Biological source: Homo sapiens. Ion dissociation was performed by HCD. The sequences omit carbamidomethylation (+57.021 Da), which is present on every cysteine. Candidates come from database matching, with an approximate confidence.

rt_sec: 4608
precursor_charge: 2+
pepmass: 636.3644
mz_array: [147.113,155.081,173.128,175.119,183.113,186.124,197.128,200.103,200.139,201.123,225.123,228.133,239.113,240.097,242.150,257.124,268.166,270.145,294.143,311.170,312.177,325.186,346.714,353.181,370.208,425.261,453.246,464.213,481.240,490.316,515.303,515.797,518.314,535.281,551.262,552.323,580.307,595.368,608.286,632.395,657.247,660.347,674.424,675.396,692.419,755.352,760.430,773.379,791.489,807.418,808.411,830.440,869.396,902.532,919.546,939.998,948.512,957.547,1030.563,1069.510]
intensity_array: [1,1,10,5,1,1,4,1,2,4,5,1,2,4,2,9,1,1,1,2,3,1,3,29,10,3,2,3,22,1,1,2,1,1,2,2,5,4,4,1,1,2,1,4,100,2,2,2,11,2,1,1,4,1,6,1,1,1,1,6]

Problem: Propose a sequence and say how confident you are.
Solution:
#1 (-17.03)-QLQQVPGLLHR (very strong, 99%)

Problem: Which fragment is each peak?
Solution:
* 175.119 = y1+ +R
* 312.177 = y2+ +H
* 425.261 = y3+ +L
* 595.368 = y5+ +GL
* 692.419 = y6+ +P
* 346.714 = y6++
* 791.489 = y7+ +V
* 919.546 = y8+ +Q
* 225.123 = b2+ +(-17.03)-QL
* 353.181 = b3+ +Q
* 481.240 = b4+ +Q
* 580.307 = b5+ +V
* 675.396 = y6-NH3+
* 515.797 = y9-NH3++
* 464.213 = b4-NH3+
* 830.440 = b8-NH3+
* 197.128 = a2+
* 325.186 = a3+
* 453.246 = a4+
* 155.081 = internal PG
* 200.139 = internal QV-CO
* 228.133 = internal QV
* 242.150 = internal LQ
* 257.124 = internal QQ
* 268.166 = internal PGL
* 370.208 = internal LQQ

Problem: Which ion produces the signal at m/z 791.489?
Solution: m/z 791.489: y7+, the last 7 residues (VPGLLHR), charge 1+.

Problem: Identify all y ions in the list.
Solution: y1, y2, y3, y5, y6, y7 and y8.

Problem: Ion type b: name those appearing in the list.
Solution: b2, b3, b4 and b5.

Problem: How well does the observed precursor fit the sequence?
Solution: We calculate m/z 636.3646, so the error is -0.3 ppm.